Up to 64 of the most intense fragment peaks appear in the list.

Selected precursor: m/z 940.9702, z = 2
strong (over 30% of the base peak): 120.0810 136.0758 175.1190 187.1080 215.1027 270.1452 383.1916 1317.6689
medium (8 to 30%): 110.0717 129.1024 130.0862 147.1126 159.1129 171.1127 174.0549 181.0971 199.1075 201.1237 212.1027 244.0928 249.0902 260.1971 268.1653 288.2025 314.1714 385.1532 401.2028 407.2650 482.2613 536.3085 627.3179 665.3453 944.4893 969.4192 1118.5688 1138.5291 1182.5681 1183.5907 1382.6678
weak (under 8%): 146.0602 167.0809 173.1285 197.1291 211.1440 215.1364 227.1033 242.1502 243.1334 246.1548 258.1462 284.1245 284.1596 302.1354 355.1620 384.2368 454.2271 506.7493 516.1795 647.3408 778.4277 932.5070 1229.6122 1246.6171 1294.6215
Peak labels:
| m/z | ion |
|---|---|
| 147.1126 | y1 |
| 260.1971 | y2 |
| 407.2650 | y3 |
| 536.3085 | y4 |
| 665.3453 | y5 |
| 778.4277 | y6 |
| 1182.5681 | y10 |
| 215.1027 | b2 |
| 314.1714 | b3 |
| 401.2028 | b4 |
| 129.1024 | y1-H2O |
| 130.0862 | y1-NH3 |
| 647.3408 | y5-H2O |
| 932.5070 | y8-CH4SO |
| 1118.5688 | y10-CH4SO |
| 1317.6689 | y12-CH4SO |
| 383.1916 | b4-H2O |
| 482.2613 | b5-H2O |
| 187.1080 | a2 |
| 171.1127 | internal VA |
| 243.1334 | internal LE |
| 258.1462 | internal SVA |
| 120.0810 | immonium F |
Possible peptides:
  DVVSVAQGEM[Oxidation]ALEEFLK (confidence 0.99)
PTMs: oxidation on M10
Share of listed intensity explained: 53%
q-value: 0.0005
Measured neutral mass: 1879.926 Da

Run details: Species listed for the study: Spodoptera frugiperda and Trichoplusia ni. Sample details: strain: Sf21; material: cells; extract: tryptic peptides, high pH reversed-phase prefractionated; method: MaxQuant Andromeda peak list, HCD FTMS. Digestion was done with trypsin. Fragment m/z values are singly charged equivalents where a charge could be assigned, and as recorded otherwise.